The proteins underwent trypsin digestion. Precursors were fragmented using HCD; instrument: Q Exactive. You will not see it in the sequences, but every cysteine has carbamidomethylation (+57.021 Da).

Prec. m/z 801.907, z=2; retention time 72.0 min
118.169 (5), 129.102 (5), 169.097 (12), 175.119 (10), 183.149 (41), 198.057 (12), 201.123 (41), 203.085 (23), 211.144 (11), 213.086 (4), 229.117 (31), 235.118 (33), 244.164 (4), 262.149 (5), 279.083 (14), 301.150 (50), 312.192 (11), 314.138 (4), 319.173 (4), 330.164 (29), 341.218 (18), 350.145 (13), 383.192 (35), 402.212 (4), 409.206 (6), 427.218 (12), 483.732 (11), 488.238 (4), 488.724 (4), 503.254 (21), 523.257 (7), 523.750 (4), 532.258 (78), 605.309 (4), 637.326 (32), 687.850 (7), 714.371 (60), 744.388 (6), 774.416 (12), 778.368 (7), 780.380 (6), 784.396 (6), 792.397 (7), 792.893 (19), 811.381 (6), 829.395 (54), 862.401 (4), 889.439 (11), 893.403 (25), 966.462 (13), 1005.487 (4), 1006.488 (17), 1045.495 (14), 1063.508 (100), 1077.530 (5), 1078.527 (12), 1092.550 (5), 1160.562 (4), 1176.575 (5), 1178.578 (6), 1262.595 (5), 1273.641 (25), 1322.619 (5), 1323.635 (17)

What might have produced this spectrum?
DITPIPHN(deam)GCRPPK
Estimated probability: 99%

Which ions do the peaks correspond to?
ion	m/z
y2	244.164
y3	341.218
y6	714.371
y7	829.395
y8	966.462
y8^2	483.732
y9	1063.508
y9^2	532.258
y11	1273.641
y11^2	637.326
y12^2	687.850
y13^2	744.388
b2	229.117
b3	330.164
b4	427.218
b7	774.416
b8	889.439
b11	1262.595
y1-H2O	129.102
y9-NH3^2	523.750
b4-H2O	409.206
a2	201.123
precursor-H2O^2	792.893
int(PI-CO)	183.149
int(PI)	211.144
int(PH)	235.118
int(ITP)	312.192
int(PHN(deam))	350.145

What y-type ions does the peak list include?
y2, y3, y6, y7, y8, y9, y11, y12 and y13.